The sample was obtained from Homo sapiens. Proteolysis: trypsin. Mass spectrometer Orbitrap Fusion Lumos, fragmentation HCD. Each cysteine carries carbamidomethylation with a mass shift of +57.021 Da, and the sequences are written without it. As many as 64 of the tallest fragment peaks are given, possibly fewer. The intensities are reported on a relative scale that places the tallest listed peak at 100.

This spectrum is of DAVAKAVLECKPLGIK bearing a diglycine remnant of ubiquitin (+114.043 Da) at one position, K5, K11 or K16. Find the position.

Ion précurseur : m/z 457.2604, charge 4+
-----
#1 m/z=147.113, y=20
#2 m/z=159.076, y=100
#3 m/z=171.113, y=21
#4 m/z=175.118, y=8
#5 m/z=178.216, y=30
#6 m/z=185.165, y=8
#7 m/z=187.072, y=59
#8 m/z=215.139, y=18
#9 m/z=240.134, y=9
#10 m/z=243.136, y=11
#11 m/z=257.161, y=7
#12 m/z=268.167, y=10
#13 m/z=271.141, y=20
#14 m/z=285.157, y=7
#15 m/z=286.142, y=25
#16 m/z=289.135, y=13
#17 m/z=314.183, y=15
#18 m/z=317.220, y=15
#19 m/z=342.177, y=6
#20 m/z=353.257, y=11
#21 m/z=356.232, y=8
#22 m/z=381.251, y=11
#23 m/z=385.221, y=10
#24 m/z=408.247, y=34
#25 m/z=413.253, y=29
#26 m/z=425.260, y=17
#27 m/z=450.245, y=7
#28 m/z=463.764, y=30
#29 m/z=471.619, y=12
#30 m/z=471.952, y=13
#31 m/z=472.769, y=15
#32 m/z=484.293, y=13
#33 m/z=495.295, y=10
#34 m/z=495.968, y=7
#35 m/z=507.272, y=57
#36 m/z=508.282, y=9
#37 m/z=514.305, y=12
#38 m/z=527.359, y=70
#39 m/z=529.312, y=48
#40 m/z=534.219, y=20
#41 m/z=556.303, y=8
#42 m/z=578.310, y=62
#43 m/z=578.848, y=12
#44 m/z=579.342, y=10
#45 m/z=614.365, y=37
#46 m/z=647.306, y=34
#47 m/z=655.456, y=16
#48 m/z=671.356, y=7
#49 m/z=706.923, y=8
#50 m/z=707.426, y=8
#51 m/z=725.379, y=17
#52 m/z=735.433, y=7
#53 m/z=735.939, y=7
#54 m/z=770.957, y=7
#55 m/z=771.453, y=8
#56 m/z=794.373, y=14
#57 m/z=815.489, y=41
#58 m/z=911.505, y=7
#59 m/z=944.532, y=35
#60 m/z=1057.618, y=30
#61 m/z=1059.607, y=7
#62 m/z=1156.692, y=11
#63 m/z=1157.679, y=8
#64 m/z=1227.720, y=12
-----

y9²⁺ at 529.312, y11²⁺ at 614.365 and y7 at 815.489 will fit K5 but will not fit K11. What is seen for y5 at 527.359, y9²⁺ at 529.312 and y7 at 815.489 fits K5 and does not fit K16. The modification resides on K5; written in full, DAVAK[GG]AVLECKPLGIK.

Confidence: very high
Ions assigned:
159.076 → a2
527.359 → y5
187.072 → b2
529.312 → y9²⁺
815.489 → y7
614.365 → y11²⁺
944.532 → y8
408.247 → y7²⁺
1057.618 → y9
463.764 → y8-H2O²⁺
413.253 → int(VAK[GG])
286.142 → b3
171.113 → int(AV)
147.113 → y1
215.139 → int(LE-CO)
655.456 → y6
317.220 → y3
472.769 → y8²⁺
314.183 → int(AK[GG])
484.293 → int(AVAK[GG])
289.135 → int(CK)
578.848 → y10²⁺
514.305 → y13³⁺
1227.720 → y11
243.136 → int(LE)
1156.692 → y10
381.251 → int(PLGI)
385.221 → b7²⁺
268.167 → int(PLG)
771.453 → y13²⁺ iso1
735.939 → y12²⁺ iso1
770.957 → y13²⁺
735.433 → y12²⁺